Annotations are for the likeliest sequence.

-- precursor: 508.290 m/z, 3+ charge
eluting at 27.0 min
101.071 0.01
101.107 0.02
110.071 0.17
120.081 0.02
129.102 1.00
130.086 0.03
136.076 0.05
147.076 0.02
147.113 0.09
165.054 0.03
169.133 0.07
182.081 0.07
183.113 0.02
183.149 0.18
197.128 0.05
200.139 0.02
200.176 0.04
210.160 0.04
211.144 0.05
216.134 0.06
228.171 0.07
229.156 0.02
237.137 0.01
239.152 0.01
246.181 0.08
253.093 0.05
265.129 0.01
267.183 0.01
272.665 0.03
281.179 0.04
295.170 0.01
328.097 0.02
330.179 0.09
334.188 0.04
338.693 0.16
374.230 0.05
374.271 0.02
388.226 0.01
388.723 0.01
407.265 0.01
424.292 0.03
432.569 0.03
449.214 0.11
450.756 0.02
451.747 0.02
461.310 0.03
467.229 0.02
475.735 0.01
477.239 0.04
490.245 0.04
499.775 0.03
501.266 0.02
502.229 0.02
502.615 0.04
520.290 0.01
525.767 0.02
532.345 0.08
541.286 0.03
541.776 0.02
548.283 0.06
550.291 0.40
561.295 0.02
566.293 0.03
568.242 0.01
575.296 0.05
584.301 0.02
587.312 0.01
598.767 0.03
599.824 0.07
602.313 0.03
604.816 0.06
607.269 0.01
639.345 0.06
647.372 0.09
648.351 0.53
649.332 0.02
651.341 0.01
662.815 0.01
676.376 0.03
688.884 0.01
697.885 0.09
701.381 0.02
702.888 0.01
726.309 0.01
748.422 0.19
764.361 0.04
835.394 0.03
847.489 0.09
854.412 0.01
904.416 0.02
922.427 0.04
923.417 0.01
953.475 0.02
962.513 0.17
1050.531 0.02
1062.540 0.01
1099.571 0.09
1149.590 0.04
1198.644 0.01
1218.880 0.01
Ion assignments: a1 101.107; Imm-H 110.071; y1-H2O 129.102; y1-NH3 130.086; y1 147.113; VP-CO internal 169.133; VP internal 197.128; a2 200.176; b2-H2O 210.160; b2-NH3 211.144; SK internal 216.134; b2 228.171; y2-NH3 229.156; VH internal 237.137; y2 246.181; HD internal 253.093; b5-NH3(2+) 272.665; b5(2+) 281.179; b6-NH3(2+) 330.179; PVH internal 334.188; b6(2+) 338.693; b7(2+) 388.226; b4-NH3 407.265; b4 424.292; y12(3+) 432.569; PVHD internal 449.214; y4 461.310; p-NH3(3+) 502.615; y5 532.345; y10-H2O(2+) 541.286; y10-NH3(2+) 541.776; PVHDV internal 548.283; y10(2+) 550.291; b11-H2O(2+) 566.293; b11(2+) 575.296; y11(2+) 599.824; b12(2+) 639.345; y6 647.372; y12(2+) 648.351; PVHDVT internal 649.332; b6 676.376; b13(2+) 688.884; y13(2+) 697.885; y7 748.422; y8 847.489; y9 962.513; y10 1099.571; b11 1149.590; y11 1198.644
Potential peptides:
1) KVPVHDVTDASKVK (confidence 99%)
Modifications: none
Explained intensity: 78%
Cleavages seen: 13 of 13
Protein's organism: Homo sapiens
Precursor neutral mass: 1521.848 Da

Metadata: Sample origin: Homo sapiens. Fragmentation method: HCD.